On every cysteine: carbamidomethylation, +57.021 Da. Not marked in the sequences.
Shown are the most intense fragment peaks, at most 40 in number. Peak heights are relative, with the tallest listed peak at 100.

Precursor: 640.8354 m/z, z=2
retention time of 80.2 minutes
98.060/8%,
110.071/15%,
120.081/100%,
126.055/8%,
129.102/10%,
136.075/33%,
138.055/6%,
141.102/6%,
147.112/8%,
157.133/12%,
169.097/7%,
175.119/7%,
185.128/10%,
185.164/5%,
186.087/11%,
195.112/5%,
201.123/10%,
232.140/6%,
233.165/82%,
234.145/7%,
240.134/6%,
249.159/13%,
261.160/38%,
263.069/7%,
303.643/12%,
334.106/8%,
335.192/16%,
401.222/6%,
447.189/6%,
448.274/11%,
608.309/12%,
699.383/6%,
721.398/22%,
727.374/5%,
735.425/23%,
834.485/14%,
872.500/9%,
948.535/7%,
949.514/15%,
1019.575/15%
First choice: IAM(ox)DILNYVGR
Probability correct: 0.99
Modifications: oxidation on M3; Elemental formula: C56H93N15O17S; Theoretical neutral mass: 1279.6595 Da; Precursor mass error: -2.5 ppm; Bonds covered: 7 of 10; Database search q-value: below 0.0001; Species: Homo sapiens; Observed mass: 1279.656 Da; Order taken from the database: I1-A2, N7-V9
Fragment matches: immonium Y = 136.075, a2 = 157.133, y1 = 175.119, b2 = 185.128, y2 = 232.140, internal AM(ox)D = 334.106, b4 = 447.189, y5 = 608.309, y6 = 721.398, y7 = 834.485, y8 = 949.514
Probably co-isolated: FLANVSTVLTSK (2+), giving y1 = 147.112, y2 = 234.145, b2 = 261.160, y3 = 335.192, y4 = 448.274, y7 = 735.425, y9 = 948.535, y10 = 1019.575

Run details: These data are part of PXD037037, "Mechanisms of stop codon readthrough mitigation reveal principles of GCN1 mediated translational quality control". The study's record names Caenorhabditis elegans and Homo sapiens. Digestion of the proteins employed trypsin. Fragmentation was carried out by HCD, with Q Exactive HF as the instrument.